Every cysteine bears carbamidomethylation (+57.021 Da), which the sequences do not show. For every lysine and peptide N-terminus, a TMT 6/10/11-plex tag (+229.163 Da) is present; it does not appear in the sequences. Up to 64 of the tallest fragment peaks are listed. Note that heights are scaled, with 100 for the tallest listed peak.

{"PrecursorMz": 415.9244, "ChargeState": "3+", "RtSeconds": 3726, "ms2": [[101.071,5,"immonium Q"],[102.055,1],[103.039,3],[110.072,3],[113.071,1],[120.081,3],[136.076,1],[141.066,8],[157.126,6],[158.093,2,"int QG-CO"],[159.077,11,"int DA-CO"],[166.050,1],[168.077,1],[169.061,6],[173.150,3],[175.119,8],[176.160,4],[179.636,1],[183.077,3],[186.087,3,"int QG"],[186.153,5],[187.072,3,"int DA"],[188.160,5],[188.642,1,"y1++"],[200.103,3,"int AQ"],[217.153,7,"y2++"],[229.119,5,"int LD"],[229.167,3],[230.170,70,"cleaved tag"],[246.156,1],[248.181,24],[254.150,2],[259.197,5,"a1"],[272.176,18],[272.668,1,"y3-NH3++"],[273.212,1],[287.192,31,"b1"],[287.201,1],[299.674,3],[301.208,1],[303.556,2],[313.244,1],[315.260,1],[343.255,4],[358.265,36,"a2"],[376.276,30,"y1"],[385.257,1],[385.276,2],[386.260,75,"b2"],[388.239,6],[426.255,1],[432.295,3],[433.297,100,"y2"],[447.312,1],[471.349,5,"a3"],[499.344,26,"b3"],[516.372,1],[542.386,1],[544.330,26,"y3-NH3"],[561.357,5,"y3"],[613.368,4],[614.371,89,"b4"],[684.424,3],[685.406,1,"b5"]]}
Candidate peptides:
  GVLDAQGK [99%]
Modified residues: only the fixed ones
Formula: C49[13C]8H98N12[15N]2O16
Calculated monoisotopic mass: 1244.7494 Da
Mass error: +1.6 ppm
Cleavages seen: 7 of 7
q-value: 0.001
Species: Emiliania huxleyi
Measured neutral mass: 1244.751 Da

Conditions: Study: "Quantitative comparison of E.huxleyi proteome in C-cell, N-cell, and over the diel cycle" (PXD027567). Source species: Emiliania huxleyi. Cleaved with trypsin. Mass spectrometer: Q Exactive HF. Fragmentation method: HCD.